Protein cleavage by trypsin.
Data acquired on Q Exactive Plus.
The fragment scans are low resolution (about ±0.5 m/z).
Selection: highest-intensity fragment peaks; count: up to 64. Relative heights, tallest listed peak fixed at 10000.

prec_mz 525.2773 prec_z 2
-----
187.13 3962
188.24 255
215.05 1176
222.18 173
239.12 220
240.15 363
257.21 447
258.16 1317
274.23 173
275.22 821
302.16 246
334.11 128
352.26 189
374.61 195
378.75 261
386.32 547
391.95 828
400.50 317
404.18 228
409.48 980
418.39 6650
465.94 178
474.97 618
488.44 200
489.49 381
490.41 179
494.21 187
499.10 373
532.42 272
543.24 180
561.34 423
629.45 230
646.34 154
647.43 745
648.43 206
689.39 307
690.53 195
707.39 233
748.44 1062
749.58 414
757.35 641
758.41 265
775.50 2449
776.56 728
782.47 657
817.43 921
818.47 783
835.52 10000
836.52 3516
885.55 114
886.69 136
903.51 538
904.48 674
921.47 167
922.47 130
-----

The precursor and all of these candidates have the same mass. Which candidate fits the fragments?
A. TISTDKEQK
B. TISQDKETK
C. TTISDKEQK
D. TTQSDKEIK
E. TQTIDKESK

Candidate A, TISTDKEQK. b and y ions matched in the spectrum: 14 for A, 8 for B, 8 for C, 3 for D and 2 for E.

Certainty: 0.99
Labelled peaks: 275.22 is y(2), 404.18 is y(3), 532.42 is y(4), 647.43 is y(5), 748.44 is y(6), 835.52 is y(7), 418.39 is y(7)++, 474.97 is y(8)++, 215.05 is b(2), 302.16 is b(3), 775.50 is b(7), 903.51 is b(8), 257.21 is y(2)-H2O, 258.16 is y(2)-NH3, 817.43 is y(7)-H2O, 409.48 is y(7)-H2O++, 757.35 is b(7)-H2O, 187.13 is a(2), 648.43 is y(5) M+1, 749.58 is y(6) M+1, 776.56 is b(7) M+1, 836.52 is y(7) M+1